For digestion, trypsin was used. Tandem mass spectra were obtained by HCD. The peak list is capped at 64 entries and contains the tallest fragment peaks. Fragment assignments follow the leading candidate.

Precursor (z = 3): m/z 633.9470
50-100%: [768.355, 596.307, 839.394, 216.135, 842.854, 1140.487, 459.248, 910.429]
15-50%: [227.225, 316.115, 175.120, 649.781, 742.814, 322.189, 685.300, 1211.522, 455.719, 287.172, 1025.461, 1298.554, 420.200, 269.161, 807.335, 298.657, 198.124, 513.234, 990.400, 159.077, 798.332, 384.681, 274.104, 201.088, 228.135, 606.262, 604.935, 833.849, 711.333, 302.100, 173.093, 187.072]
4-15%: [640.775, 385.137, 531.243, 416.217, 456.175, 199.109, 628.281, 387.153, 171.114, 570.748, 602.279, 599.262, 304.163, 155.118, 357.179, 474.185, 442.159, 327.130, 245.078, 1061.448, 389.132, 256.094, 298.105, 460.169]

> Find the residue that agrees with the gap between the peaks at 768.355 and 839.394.
A gap of 71.039 fits alanine (A), residue mass 71.037.

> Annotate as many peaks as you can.
y1 = 175.120, y2 = 322.189, y3 = 459.248, y4 = 596.307, y4^2 = 298.657, y5 = 711.333, y6 = 768.355, y6^2 = 384.681, y7 = 839.394, y7^2 = 420.200, y8 = 910.429, y8^2 = 455.719, y9 = 1025.461, y9^2 = 513.234, y10 = 1140.487, y10^2 = 570.748, y11 = 1211.522, y11^2 = 606.262, y12 = 1298.554, y12^2 = 649.781, y13^2 = 685.300, y14^2 = 742.814, y15^2 = 807.335, y16^2 = 842.854, y17^3 = 604.935, b2 = 216.135, b3 = 287.172, b4 = 416.217, b5 = 531.243, b6 = 602.279, b10 = 990.400, b11 = 1061.448, y12-H2O^2 = 640.775, y15-H2O^2 = 798.332, y16-H2O^2 = 833.849, b2-H2O = 198.124, b2-NH3 = 199.109, b3-H2O = 269.161, internal AS = 159.077, internal AE-CO = 173.093, internal DA = 187.072, internal AE = 201.088, internal ED = 245.078, internal DAS-H2O = 256.094, internal DAS = 274.104, internal AED-H2O = 298.105, internal ADD = 302.100, internal AED = 316.115, internal AEDA = 387.153, internal SADD = 389.132

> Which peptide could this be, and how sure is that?
* SKAEDASADDAAGDHHFR, probability 99%